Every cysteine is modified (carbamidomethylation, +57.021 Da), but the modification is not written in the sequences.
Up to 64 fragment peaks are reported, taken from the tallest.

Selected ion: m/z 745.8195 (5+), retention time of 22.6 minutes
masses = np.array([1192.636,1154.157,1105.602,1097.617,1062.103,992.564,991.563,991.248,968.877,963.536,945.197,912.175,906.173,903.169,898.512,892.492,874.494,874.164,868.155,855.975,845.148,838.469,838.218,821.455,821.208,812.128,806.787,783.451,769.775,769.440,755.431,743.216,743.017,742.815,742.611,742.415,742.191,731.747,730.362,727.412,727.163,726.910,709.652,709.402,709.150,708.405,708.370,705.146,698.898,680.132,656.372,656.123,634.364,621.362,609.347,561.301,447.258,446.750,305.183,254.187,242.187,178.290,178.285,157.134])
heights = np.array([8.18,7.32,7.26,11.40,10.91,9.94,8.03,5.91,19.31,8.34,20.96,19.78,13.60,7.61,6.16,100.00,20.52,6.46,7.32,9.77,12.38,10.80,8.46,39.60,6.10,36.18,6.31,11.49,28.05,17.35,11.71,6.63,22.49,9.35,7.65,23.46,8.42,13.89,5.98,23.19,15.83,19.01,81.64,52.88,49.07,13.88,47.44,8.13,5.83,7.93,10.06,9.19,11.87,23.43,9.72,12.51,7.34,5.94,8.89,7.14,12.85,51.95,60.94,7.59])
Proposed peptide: KHQKPVPALNQPGGIVEKEAAIQVSNVAIFNAATGK
Assignment confidence: very likely, 90%
Close rivals: none
Mods: none
Formula: C166H274N48O49
Intensity explained: 49%
Precursor neutral mass: 3724.061 Da
Peak identities:
305.183: y3
446.750: y9++
447.258: y5
561.301: y6
621.362: b11++
708.370: y7
726.910: b14++
727.412: b14++ isotope
731.747: b21+++
742.415: prec-NH3^5
742.611: prec-NH3^5 isotope
742.815: prec-NH3^5 2nd isotope
743.017: prec-NH3^5 3rd isotope
769.440: b22+++
769.775: b22+++ isotope
783.451: b15++
812.128: b23+++
821.455: y8
845.148: b24+++
874.164: b25+++
892.492: y9
912.175: b26+++
945.197: b27+++
968.877: b28+++
991.563: y10
992.564: y10 isotope
1105.602: y11
1192.636: y12

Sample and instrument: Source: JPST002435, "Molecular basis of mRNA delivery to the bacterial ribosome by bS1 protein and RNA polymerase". Derived from Escherichia coli. Recorded for this sample: fraction: peptide SEC fraction 5. Peptides were generated by digestion with trypsin. Instrument: Orbitrap Fusion Lumos; fragmentation: HCD.